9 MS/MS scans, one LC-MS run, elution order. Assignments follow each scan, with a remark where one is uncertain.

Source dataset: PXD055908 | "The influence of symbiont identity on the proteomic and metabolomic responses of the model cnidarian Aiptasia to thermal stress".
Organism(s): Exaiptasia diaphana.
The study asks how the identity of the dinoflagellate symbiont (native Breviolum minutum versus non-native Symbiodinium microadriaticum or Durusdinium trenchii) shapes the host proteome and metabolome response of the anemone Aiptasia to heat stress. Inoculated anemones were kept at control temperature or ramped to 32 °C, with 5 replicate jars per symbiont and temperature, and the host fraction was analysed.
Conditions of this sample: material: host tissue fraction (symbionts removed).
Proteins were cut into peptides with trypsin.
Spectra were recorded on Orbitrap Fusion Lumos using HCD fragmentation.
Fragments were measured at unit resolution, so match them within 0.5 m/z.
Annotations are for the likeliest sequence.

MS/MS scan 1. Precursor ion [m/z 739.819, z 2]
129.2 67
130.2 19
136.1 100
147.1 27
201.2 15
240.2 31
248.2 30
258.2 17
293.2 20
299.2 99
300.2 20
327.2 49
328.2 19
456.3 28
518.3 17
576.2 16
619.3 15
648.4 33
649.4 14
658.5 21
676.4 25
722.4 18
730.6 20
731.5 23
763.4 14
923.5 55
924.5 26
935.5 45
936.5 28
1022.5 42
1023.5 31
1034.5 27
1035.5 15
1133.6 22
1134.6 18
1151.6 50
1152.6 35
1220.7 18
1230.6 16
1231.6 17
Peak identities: 147.1 is y1 +K | 248.2 is y2 +T | 648.4 is y5 +ERD | 763.4 is y6 +D | 923.5 is y7 +C(cam) | 1022.5 is y8 +V | 1151.6 is y9 +E | 576.2 is y9 2+ | 327.2 is b2 +YY | 456.3 is b3 +E | 1230.6 is b9 | 129.2 is y1-H2O | 1133.6 is y9-H2O | 299.2 is a2 | 730.6 is precursor-H2O 2+ | 649.4 is y5 13C | 924.5 is y7 13C | 1023.5 is y8 13C | 1134.6 is y9-H2O 13C | 1152.6 is y9 13C
Peptide call: YYEVC(cam)DERDTK isolated at M+1 0.99
PTMs: carbamidomethylation on C5; Elemental formula: C62H92N16O24S; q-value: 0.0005; Protein match: Uncharacterized protein (A0A913XQA7)

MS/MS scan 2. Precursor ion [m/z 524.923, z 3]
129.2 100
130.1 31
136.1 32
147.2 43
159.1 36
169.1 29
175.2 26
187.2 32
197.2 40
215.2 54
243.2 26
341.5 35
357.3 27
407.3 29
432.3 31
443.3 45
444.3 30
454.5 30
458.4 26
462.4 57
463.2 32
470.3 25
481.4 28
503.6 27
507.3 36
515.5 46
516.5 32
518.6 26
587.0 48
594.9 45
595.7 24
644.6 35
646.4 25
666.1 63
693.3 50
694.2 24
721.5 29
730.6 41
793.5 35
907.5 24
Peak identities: 175.2 is y1 +R | 793.5 is y5 | 518.6 is y7 2+ +EI | 587.0 is y8 2+ +H | 666.1 is y10 2+ +SA | 730.6 is y11 2+ +E | 243.2 is b2 +LE | 721.5 is y11-H2O 2+ | 215.2 is a2 | 136.1 is Y immonium
Peptide call: LESAHEIH(cam)NFYR 0.65; or none of these 0.35

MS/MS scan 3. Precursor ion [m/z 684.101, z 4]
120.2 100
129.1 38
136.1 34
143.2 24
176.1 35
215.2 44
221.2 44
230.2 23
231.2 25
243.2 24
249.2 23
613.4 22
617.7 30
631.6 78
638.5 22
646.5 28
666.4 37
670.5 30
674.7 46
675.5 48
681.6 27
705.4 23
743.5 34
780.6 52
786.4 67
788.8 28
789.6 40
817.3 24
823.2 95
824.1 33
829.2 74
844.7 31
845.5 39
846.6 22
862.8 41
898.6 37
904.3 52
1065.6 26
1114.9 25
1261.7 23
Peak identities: 646.5 is y6 | 638.5 is y17 3+ | 681.6 is y18 3+ +E | 705.4 is y19 3+ +A | 743.5 is y20 3+ +N | 786.4 is y21 3+ +E | 249.2 is b2 +FT | 129.1 is y1-H2O | 231.2 is b2-H2O | 221.2 is a2 | 862.8 is y23 3+ or b23 3+ | 120.2 is F immonium
Peptide call: FTQENAELGRVVEELENKNSQLGK isolated at M+1 0.85; or none of these 0.15
PTMs: none; Elemental formula: C116H190N34O42; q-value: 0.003

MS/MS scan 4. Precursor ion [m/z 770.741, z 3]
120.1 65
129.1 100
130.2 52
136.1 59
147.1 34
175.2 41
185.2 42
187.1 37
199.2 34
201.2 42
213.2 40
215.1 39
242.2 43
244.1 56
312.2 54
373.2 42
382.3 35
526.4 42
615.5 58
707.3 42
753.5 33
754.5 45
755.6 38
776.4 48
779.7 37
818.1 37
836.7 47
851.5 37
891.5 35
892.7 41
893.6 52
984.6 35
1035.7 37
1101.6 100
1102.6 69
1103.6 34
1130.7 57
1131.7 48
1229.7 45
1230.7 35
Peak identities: 175.2 is y1 +R | 776.4 is y6 | 891.5 is y7 +D | 1101.6 is y9 +PL | 1229.7 is y10 +K | 615.5 is y10 2+ | 836.7 is y14 2+ | 242.2 is b2 +(cam)-SP | 526.4 is b5 +ANV | 1102.6 is y9 13C | 1230.7 is y10 13C
Peptide call: (cam)-SPANVIITLDKPLDLQC(cam)EAR 0.35; or none of these 0.65

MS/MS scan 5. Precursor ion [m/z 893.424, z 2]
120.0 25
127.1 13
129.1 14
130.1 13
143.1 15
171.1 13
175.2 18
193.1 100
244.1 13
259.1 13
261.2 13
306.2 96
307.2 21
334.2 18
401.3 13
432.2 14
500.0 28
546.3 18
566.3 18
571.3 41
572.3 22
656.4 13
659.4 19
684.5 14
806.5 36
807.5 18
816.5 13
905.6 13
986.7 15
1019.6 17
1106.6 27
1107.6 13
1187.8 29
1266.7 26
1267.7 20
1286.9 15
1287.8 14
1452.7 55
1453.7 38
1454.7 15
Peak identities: 175.2 is y1 +R | 432.2 is y3 +AW | 546.3 is y4 +N | 659.4 is y5 +I | 806.5 is y6 +F | 905.6 is y7 +V | 1019.6 is y8 +N | 1106.6 is y9 +S | 1266.7 is y10 +C(cam) | 1452.7 is y12 +GE | 334.2 is b2 +(cam)-YL | 193.1 is a1 | 306.2 is a2 | 120.0 is F immonium | 807.5 is y6 13C | 1107.6 is y9 13C | 1267.7 is y10 13C | 1453.7 is y12 13C
Peptide call: (cam)-YLGEC(cam)SNVFINAWR 0.55; or none of these 0.45

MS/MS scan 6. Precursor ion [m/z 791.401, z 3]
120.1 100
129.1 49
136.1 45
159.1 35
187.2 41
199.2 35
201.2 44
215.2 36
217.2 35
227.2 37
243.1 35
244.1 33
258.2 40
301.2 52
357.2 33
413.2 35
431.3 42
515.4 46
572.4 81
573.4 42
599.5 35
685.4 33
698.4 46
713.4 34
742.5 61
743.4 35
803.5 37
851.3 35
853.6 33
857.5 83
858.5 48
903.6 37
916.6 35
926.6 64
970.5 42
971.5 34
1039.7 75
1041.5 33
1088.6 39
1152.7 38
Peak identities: 515.4 is y5 | 572.4 is y6 +G | 685.4 is y7 +I | 742.5 is y8 +G | 857.5 is y9 +D | 970.5 is y10 +L | 1041.5 is y11 +A | 1088.6 is b10 | 129.1 is y1-H2O | 201.2 is a2 | 743.4 is y8 13C | 858.5 is y9 13C
Peptide call: LDVNTATEDELEALDGIGPSLAK isolated at M+1 0.90
PTMs: none; Elemental formula: C101H167N25O40; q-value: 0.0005; Protein match: Endonuclease/exonuclease/phosphatase family domain-containing protein 1 (A0A913XVN5)

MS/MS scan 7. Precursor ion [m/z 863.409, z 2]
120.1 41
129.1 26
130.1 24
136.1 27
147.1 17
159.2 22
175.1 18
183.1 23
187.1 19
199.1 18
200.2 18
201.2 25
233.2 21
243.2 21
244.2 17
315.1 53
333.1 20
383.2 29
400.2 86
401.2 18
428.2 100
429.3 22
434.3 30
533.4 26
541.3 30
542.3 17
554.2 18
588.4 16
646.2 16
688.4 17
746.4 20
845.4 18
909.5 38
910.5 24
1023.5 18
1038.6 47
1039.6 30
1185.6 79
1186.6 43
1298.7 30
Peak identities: 147.1 is y1 +K | 333.1 is y3 +GE | 434.3 is y4 +T | 533.4 is y5 +V | 746.4 is y7 +NV | 909.5 is y8 +Y | 1038.6 is y9 +E | 1185.6 is y10 +F | 1298.7 is y11 +L | 201.2 is b2 +C(pyrocam)G | 315.1 is b3 +N | 428.2 is b4 +I | 541.3 is b5 +L | 688.4 is b6 +F | 129.1 is y1-H2O | 183.1 is b2-H2O | 400.2 is a4 | 120.1 is F immonium | 136.1 is Y immonium | 429.3 is b4 13C | 910.5 is y8 13C | 1039.6 is y9 13C | 1186.6 is y10 13C
Peptide call: C(pyrocam)GNILFEYNVVTGEK 0.75; or none of these 0.25

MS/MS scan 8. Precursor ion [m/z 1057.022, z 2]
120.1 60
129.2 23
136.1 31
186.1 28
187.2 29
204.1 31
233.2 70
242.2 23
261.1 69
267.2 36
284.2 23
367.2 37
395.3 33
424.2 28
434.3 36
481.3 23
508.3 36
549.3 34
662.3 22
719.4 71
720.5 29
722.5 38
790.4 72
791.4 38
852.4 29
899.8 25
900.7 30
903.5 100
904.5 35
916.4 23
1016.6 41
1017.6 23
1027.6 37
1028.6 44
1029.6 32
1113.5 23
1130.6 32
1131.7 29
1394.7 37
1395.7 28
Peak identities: 204.1 is y2 +GK | 434.3 is y4 +TE | 549.3 is y5 +D | 662.3 is y6 +L | 719.4 is y7 +G | 790.4 is y8 +A | 903.5 is y9 +L | 1016.6 is y10 +I | 1130.6 is y11 +N | 1394.7 is y13 +TY | 129.2 is y1-H2O | 186.1 is y2-H2O | 187.2 is y2-NH3 | 1113.5 is y11-NH3 | 267.2 is a2 | 852.4 is y15-H2O 2+ or y15-NH3 2+ | 136.1 is Y immonium | 720.5 is y7 13C | 791.4 is y8 13C | 904.5 is y9 13C | 1017.6 is y10 13C | 1395.7 is y13 13C
Peptide call: FFPYYTYNILAGLDTEGK isolated at M+1 0.99
PTMs: none; Elemental formula: C102H142N20O29; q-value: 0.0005; Protein match: Proteasome subunit beta (A0A913YS72)

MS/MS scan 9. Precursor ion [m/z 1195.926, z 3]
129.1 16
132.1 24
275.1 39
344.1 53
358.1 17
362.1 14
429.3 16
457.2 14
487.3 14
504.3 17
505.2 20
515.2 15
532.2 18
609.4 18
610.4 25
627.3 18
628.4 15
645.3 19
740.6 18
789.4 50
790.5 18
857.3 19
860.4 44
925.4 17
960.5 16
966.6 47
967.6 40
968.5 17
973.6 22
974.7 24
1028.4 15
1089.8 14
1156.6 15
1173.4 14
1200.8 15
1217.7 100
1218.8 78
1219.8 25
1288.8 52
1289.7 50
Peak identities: 504.3 is y4 | 789.4 is y7 +GLD | 860.4 is y8 +A | 973.6 is y9 +L | 1217.7 is y11 +PF | 609.4 is y11 2+ | 1288.8 is y12 +A | 275.1 is b2 +NC(cam) | 362.1 is b3 +S | 532.2 is b5 +IG | 645.3 is b6 +L | 1028.4 is b10 | 1156.6 is b11 +Q | 129.1 is y1-H2O | 344.1 is b3-H2O | 457.2 is b4-H2O | 515.2 is b5-NH3 | 487.3 is y4-NH3 or y9 2+ | 790.5 is y7 13C | 1218.8 is y11 13C | 1289.7 is y12 13C
Peptide call: NC(cam)SIGLVGLNQDFVTYDDDAVAPFLAGLDQTKK isolated at M+1 0.90
PTMs: carbamidomethylation on C2; Elemental formula: C158H246N40O53S; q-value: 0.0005; Protein match: Proteasome subunit alpha type (A0A913WPF6)